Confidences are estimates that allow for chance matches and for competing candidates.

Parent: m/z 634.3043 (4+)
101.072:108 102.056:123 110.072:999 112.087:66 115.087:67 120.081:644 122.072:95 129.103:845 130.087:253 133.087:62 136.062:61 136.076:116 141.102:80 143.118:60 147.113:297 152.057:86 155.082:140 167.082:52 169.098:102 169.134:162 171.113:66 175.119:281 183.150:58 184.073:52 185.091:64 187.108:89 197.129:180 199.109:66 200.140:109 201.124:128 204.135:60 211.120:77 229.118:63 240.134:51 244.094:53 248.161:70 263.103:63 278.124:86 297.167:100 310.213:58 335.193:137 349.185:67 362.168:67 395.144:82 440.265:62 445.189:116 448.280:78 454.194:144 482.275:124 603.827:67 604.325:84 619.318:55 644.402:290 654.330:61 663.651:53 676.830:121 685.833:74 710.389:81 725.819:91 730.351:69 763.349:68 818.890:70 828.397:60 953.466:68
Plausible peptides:
* ARSPERLES[+79.9663]TGADNSTHPVISTK via the M+1 peak | 0.90
Chemical formula: C101H170N33O41P | Calculated mass: 2532.1970 Da | Explained intensity: 45% | Measured neutral mass: 2533.188 Da (M+1 peak)
Labelled peaks: {"102.056": "immonium E", "110.072": "immonium H", "112.087": "immonium R-NH3", "129.103": "y1-H2O", "130.087": "y1-NH3", "147.113": "y1", "211.120": "b2-NH3", "244.094": "int(GAD)", "248.161": "y2", "297.167": "b3-H2O", "310.213": "int(PVI)", "335.193": "y3", "349.185": "b6^2", "448.280": "y4", "619.318": "b12-H3PO4^2", "644.402": "y6", "676.830": "b13-H3PO4^2", "725.819": "b13^2"}

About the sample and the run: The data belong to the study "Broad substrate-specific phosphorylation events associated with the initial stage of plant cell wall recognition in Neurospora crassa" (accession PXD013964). The biological source of the sample is Neurospora crassa. The sample: strain: FGSC 2489; genotype: wild type; medium: Vogel's salts, pre-grown on 2% sucrose; treatment: D-xylose; dose: 2 mM; time: 2 minute; extract: IMAC phosphopeptide enrichment. Protease used: trypsin. Spectra were acquired on Q Exactive.